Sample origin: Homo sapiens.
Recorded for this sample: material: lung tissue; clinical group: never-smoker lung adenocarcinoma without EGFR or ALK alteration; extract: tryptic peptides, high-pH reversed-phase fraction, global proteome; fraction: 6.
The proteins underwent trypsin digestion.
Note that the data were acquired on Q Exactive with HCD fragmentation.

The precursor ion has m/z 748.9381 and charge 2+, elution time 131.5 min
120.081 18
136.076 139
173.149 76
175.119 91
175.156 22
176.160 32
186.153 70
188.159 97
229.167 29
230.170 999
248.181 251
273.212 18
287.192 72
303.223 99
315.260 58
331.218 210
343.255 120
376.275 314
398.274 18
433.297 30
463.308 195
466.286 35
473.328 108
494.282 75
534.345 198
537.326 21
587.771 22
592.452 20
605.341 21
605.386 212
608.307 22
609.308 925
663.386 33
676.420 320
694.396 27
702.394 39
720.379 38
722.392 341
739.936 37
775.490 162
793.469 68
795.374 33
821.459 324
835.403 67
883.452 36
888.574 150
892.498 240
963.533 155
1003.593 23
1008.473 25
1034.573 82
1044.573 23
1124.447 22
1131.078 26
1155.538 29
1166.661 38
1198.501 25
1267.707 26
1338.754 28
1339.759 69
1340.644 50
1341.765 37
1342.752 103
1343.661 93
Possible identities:
* [TMT6plex]-TYDLVAAASK[TMT6plex], 99%
PTMs: a TMT 6/10/11-plex tag on the N-terminus and a TMT 6/10/11-plex tag on K10; Cleavages seen: 9 of 9; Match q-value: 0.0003; Residues whose order the peaks leave open: none
Peak annotations: 136.076 (immonium Y) | 230.170 (intact tag) | 303.223 (a1) | 331.218 (b1) | 376.275 (y1) | 463.308 (y2) | 466.286 (a2) | 494.282 (b2) | 534.345 (y3) | 605.386 (y4) | 609.308 (b3) | 676.420 (y5) | 694.396 (a4) | 722.392 (b4) | 739.936 (precursor-H2O 2+) | 775.490 (y6) | 793.469 (a5) | 821.459 (b5) | 888.574 (y7) | 892.498 (b6) | 963.533 (b7) | 1003.593 (y8) | 1034.573 (b8) | 1166.661 (y9)
Apparently also in the isolation window: [TMT6plex]-LFDDDETGK[TMT6plex] (2+), giving 433.297 (y2) | 663.386 (y4) | 720.379 (b4) | 835.403 (b5) | 1008.473 (y7) | 1155.538 (y8)